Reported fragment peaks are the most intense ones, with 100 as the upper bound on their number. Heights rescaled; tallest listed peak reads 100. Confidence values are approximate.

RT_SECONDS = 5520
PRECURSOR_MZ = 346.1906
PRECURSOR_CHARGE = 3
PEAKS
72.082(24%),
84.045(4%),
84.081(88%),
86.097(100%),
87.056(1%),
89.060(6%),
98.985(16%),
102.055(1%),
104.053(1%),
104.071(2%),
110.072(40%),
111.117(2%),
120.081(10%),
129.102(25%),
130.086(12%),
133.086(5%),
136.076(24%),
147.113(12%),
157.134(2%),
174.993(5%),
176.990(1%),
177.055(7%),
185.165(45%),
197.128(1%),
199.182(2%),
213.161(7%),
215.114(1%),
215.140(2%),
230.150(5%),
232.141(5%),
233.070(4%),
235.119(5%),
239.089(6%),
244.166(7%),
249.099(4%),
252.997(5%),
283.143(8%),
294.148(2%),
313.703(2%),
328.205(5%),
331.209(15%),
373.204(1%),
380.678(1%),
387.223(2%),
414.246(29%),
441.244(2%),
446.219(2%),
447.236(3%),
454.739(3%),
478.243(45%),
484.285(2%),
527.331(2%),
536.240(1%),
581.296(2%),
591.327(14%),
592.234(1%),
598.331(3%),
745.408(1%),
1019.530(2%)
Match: KYFNHSLK 0.95
Molecular formula: C49H73N13O12 | Monoisotopic mass: 1035.5502 Da | Precursor mass error: -0.2 ppm | Intensity explained: 52% | Bond coverage: 5 of 7 | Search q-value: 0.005 | Measured neutral mass: 1035.550 Da | Order not shown by the fragments: H5-L7
Assigned peaks: 147.113 [y1], 484.285 [y4], 598.331 [y5], 745.408 [y6], 373.204 [y6++], 454.739 [y7++], 129.102 [y1-H2O], 130.086 [y1-NH3], 581.296 [y5-NH3], 446.219 [y7-NH3++], 536.240 [b4-NH3], 380.678 [b6-NH3++], 84.081 [imm. K-NH3], 86.097 [imm. L/I], 87.056 [imm. N], 110.072 [imm. H], 120.081 [imm. F], 136.076 [imm. Y]

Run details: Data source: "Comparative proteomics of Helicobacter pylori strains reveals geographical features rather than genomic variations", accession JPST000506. Sample details: organism: Helicobacter pylori. Enzymatic digestion was performed using trypsin.